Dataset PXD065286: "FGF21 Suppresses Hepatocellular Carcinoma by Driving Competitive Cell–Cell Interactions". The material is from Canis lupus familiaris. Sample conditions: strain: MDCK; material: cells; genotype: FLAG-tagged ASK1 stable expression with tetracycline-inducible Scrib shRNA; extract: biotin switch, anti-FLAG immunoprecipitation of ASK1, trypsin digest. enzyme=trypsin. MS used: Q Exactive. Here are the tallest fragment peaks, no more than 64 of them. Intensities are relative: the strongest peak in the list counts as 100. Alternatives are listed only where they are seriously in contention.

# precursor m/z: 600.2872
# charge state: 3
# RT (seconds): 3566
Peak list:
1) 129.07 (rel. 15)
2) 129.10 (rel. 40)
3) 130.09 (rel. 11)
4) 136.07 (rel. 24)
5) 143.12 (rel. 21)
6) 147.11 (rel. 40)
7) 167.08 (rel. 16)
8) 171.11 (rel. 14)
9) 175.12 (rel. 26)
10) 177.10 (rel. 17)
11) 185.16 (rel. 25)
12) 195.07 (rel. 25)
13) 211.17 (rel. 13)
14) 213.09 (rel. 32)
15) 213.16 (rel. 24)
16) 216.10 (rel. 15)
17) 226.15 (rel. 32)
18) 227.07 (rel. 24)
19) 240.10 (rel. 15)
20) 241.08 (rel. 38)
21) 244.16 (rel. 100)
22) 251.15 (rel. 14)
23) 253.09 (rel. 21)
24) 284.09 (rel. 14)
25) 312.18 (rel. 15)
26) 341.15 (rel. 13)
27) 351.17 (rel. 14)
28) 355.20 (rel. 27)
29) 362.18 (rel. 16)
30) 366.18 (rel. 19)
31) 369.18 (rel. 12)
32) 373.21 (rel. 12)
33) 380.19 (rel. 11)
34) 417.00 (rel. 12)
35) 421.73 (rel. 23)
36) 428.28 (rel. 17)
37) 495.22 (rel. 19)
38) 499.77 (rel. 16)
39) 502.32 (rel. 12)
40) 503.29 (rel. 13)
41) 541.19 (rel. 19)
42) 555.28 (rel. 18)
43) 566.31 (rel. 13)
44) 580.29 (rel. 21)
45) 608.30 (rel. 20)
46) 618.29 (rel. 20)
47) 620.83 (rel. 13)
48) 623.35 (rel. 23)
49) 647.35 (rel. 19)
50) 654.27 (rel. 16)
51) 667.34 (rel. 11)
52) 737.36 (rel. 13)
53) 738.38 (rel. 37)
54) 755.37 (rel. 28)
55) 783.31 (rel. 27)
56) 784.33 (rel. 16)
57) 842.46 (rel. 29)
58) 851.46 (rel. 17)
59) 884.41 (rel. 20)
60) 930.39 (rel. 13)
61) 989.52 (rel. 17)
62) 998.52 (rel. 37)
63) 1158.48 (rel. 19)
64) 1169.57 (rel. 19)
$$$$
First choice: QEEDGLEFLDHLEPK
Confidence: very high
Other candidates: none close
PTMs: none | Chemical formula: C79H119N19O29 | Calculated mass: 1797.8421 Da | Precursor mass error: -1.3 ppm | Bonds covered: 8 of 14 | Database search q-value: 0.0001
Annotated peaks: y1-H2O at 129.10, y1-NH3 at 130.09, y1 at 147.11, y2-H2O at 226.15, b2-H2O at 240.10, b2-NH3 at 241.08, y2 at 244.16, y5++ at 312.18, y3-H2O at 355.20, internal HLE-H2O at 362.18, internal LDH at 366.18, y3 at 373.21, internal HLE at 380.19, internal DHLE at 495.22, y8++ at 499.77, internal LEFL at 503.29, b5-H2O at 541.19, y9-H2O++ at 555.28, y10++ at 620.83, y5 at 623.35, b6-H2O at 654.27, y6 at 738.38, b7-H2O at 783.31, y7 at 851.46, b8-H2O at 930.39, y8 at 998.52, b10-H2O at 1158.48